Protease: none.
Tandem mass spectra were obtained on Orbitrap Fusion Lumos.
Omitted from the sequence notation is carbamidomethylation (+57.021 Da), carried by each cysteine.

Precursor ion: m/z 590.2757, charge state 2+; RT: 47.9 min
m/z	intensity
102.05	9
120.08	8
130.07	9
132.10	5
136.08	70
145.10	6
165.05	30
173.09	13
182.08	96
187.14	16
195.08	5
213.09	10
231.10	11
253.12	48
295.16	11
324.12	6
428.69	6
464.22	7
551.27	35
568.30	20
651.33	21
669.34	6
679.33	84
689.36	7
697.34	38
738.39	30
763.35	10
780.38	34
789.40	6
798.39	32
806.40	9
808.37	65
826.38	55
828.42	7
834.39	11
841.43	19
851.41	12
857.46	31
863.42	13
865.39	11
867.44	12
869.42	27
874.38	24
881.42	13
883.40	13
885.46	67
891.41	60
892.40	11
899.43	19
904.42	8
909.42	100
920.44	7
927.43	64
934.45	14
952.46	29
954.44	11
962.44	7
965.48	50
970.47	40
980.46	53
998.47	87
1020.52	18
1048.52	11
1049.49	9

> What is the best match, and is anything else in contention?
EPRWQETAY (confident)

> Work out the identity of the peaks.
102.05 a1, 136.08 immonium Y, 145.10 int TA-CO, 173.09 int TA, 182.08 y1, 213.09 int ET-H2O, 231.10 int ET, 253.12 y2, 464.22 b7^2, 551.27 b4-H2O, 568.30 int PRWQ, 669.34 a5, 679.33 b5-H2O, 697.34 b5, 798.39 a6, 808.37 b6-H2O, 826.38 b6, 899.43 a7, 909.42 b7-H2O, 927.43 b7, 970.47 a8, 980.46 b8-H2O, 998.47 b8
Probable second peptide in the scan: TLHRETFYL/2 at m/z 590.31, with 132.10 y1, 295.16 y2, 738.39 b6, 828.42 y6, 885.46 b7, 965.48 y7, 1048.52 b8